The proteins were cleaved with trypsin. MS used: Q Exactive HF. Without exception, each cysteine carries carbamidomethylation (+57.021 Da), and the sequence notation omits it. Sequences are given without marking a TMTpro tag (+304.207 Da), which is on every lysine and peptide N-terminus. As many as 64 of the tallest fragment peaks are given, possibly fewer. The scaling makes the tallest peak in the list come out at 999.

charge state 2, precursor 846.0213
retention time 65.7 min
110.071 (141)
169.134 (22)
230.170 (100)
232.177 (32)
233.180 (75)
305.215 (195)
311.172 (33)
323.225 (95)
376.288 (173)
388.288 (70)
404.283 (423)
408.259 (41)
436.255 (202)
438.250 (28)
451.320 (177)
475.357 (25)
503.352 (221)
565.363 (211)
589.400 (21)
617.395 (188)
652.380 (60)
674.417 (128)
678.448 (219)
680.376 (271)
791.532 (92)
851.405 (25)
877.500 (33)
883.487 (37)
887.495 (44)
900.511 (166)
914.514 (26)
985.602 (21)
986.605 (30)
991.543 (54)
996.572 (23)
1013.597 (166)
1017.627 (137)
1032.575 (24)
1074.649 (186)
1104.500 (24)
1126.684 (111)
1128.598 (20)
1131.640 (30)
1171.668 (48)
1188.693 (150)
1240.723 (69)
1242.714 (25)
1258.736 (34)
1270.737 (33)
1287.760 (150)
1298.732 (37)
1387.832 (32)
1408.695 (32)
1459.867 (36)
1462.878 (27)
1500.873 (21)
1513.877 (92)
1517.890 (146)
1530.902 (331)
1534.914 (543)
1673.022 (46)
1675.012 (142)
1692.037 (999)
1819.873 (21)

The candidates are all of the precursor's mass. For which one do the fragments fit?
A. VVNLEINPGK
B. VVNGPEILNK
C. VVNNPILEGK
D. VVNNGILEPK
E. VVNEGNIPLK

Candidate B, VVNGPEILNK. How many b and y ions does each candidate match? 8 for A, 16 for B, 8 for C, 8 for D and 8 for E.

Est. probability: 0.99
Ions assigned: y(1) 451.32, y(2) 565.36, y(3) 678.45, y(4) 791.53, y(6) 1017.63, y(7) 1074.65, y(8) 1188.69, y(9) 1287.76, b(1) 404.28, b(2) 503.35, b(3) 617.40, b(4) 674.42, b(6) 900.51, b(7) 1013.60, b(8) 1126.68, b(9) 1240.72, y(8)-NH3 1171.67, y(9)-NH3 1270.74, b(6)-NH3 883.49, b(7)-NH3 996.57, a(1) 376.29, a(2) 475.36, a(3) 589.40, a(7) 985.60, whole tag 305.22